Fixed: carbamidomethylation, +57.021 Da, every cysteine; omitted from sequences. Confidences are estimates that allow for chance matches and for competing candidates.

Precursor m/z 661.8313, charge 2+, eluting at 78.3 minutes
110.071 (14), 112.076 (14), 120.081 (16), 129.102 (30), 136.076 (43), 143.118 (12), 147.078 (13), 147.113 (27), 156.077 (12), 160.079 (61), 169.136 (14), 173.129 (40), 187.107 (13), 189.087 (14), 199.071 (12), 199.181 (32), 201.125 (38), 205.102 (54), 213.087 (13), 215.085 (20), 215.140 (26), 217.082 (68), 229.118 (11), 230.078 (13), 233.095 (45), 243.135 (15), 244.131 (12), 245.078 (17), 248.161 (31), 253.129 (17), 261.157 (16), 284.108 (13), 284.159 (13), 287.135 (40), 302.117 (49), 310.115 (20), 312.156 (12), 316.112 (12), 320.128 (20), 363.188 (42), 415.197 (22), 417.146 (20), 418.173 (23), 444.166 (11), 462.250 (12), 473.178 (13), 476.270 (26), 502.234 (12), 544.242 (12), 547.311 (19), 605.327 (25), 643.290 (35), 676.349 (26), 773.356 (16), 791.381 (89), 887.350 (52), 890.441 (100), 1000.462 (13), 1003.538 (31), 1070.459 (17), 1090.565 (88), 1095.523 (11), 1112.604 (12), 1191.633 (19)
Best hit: MTSLVDEAIDTK (0.99)
Modified residues: none
Elemental formula: C55H95N13O22S
Mass error: +3.4 ppm
Bond coverage: 11 of 11
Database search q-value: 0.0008
Protein match: Vinculin (vcla, B3DI32)
Position in protein: 710-721
Species: Danio rerio
Annotated peaks: 147.113 -> y1+; 248.161 -> y2+; 363.188 -> y3+; 476.270 -> y4+; 547.311 -> y5+; 676.349 -> y6+; 791.381 -> y7+; 890.441 -> y8+; 1003.538 -> y9+; 1090.565 -> y10+; 1191.633 -> y11+; 233.095 -> b2+; 320.128 -> b3+; 129.102 -> y1-H2O+; 773.356 -> y7-H2O+; 215.085 -> b2-H2O+; 302.117 -> b3-H2O+; 415.197 -> b4-H2O+; 205.102 -> a2+; 173.129 -> internal SL-CO; 189.087 -> internal TS; 199.071 -> internal DT-H2O; 201.125 -> internal SL; 217.082 -> internal DT; 229.118 -> internal ID; 245.078 -> internal DE; 316.112 -> internal DEA

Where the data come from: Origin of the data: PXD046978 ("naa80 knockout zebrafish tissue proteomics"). The sample material stems from Danio rerio. Sample details: material: gut; genotype: wild type. The proteins had been digested by trypsin. Acquisition: HCD on Orbitrap Exploris 480.